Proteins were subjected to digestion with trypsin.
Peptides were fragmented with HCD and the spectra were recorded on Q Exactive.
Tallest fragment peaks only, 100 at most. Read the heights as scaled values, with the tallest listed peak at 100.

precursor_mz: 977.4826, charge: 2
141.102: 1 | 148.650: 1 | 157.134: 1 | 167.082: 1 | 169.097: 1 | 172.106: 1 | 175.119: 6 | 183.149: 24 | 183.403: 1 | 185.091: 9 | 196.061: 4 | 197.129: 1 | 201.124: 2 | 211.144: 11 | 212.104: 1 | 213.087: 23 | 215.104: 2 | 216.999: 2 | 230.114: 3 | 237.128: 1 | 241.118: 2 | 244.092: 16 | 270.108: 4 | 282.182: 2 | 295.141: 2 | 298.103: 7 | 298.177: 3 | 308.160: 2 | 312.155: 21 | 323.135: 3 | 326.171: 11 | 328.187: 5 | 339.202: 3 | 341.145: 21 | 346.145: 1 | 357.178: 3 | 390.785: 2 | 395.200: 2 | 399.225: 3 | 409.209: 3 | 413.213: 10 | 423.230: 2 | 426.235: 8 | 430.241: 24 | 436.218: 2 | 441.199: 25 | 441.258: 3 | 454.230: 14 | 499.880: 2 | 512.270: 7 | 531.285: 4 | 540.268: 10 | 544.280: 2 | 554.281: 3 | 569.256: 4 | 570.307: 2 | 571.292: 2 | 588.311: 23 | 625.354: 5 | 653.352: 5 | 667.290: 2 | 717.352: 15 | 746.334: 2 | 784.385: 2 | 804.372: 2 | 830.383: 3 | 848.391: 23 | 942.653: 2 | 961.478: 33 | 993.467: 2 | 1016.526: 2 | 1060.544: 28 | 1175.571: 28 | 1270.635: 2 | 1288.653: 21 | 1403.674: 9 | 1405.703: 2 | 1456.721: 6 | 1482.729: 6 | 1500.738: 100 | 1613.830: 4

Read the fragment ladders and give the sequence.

From precursor m/z 977.4826 and charge 2+, the neutral mass comes to 1952.951 Da.

y series, reading in from the C-terminus, initial value water plus a proton (19.018):
y1 175.119: +156.101 = R
y 430.241: +255.122 = a gap, not read here
y 531.285: +101.044 = T
y 588.311: +57.026 = G
y 717.352: +129.041 = E
y 848.391: +131.039 = M
y 961.478: +113.087 = L/I
y 1060.544: +99.066 = V
y 1175.571: +115.027 = D
y 1288.653: +113.082 = L/I
y 1403.674: +115.021 = D
y 1500.738: +97.064 = P
y 1613.830: +113.092 = L/I
Between the last y ion and the whole peptide (MH+): 340.13 = a gap, not read here

b series | from N-terminus | start H+ (1.007):
b 244.092: +243.085 = a gap consistent with D + Q, or E + N, or G + W
b 341.145: +97.053 = P
b 454.230: +113.085 = L/I

Reading, N- to C-terminus: <243.085>PLPDLDVLMEGT<255.122>R (unresolved stretches are given as masses). Any L could be I.

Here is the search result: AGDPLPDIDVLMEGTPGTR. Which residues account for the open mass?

AGD accounts for the 243.085 gap (calc. 243.086).
PGT accounts for the 255.122 gap (calc. 255.122).
Calculated mass 1952.951 Da; observed 1952.951 Da.

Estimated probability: 0.99
Fragment assignments: 175.119 = y1 +R; 430.241 = y4 +PGT; 531.285 = y5 +T; 588.311 = y6 +G; 717.352 = y7 +E; 848.391 = y8 +M; 961.478 = y9 +L; 1060.544 = y10 +V; 1175.571 = y11 +D; 1288.653 = y12 +I; 1403.674 = y13 +D; 1500.738 = y14 +P; 1613.830 = y15 +L; 244.092 = b3 +AGD; 341.145 = b4 +P; 454.230 = b5 +L; 413.213 = y4-NH3; 830.383 = y8-H2O; 1270.635 = y12-H2O; 1482.729 = y14-H2O; 323.135 = b4-H2O; 436.218 = b5-H2O; 426.235 = a5; 183.149 = internal-PL-CO; 185.091 = internal-DP-CO; 211.144 = internal-PL; 213.087 = internal-DP; 215.104 = internal-DV; 270.108 = internal-GDP; 326.171 = internal-DPL; 328.187 = internal-IDV; 357.178 = internal-TPGT; 441.199 = internal-PDID; 540.268 = internal-PDIDV; 653.352 = internal-PDIDVL